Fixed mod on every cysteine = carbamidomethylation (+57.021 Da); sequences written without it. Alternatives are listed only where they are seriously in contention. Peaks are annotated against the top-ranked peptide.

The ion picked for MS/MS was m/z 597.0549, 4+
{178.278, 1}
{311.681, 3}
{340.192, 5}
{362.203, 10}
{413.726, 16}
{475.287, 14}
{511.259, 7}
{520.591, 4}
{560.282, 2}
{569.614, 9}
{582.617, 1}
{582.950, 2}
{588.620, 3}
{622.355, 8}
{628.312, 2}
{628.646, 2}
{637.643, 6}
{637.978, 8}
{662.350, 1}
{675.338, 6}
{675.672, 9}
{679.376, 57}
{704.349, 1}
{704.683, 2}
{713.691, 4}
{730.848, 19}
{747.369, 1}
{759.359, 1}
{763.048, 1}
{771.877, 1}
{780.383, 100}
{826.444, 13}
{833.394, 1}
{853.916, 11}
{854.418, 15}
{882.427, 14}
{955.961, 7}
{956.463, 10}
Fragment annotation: 362.203: y3+ +SQK | 475.287: y4+ +L | 622.355: y5+ +F | 311.681: y5++ | 679.376: y6+ +G | 340.192: y6++ | 826.444: y7+ +F | 413.726: y7++ | 713.691: y18+++ | 730.848: b12++ | 780.383: b13++ +V | 520.591: b13+++ | 853.916: b14++ +F | 569.614: b14+++ | 882.427: b15++ +G | 588.620: b15+++ | 955.961: b16++ +F | 637.643: b16+++ | 675.338: b17+++ +L | 704.349: b18+++ +S | 662.350: y6-NH3+ | 637.978: b16+++ M+1 | 675.672: b17+++ M+1 | 704.683: b18+++ M+1 | 854.418: b14++ M+1 | 956.463: b16++ M+1
Possible peptides:
1. VFSEIRNEHFSNVFGFLSQK (prob. 0.90)
Precursor mass error: -0.3 ppm; Backbone bonds with an ion: 8 of 19; Residues the ladder does not order: V1-F2, S3-N12, Q19-K20

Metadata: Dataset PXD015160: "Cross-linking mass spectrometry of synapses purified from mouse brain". Organism: Mus musculus. Sample conditions: material: hippocampal synaptosomes; treatment: DSSO cross-linking. Proteolysis: trypsin. Acquisition details: instrument LTQ Orbitrap, fragmentation CID.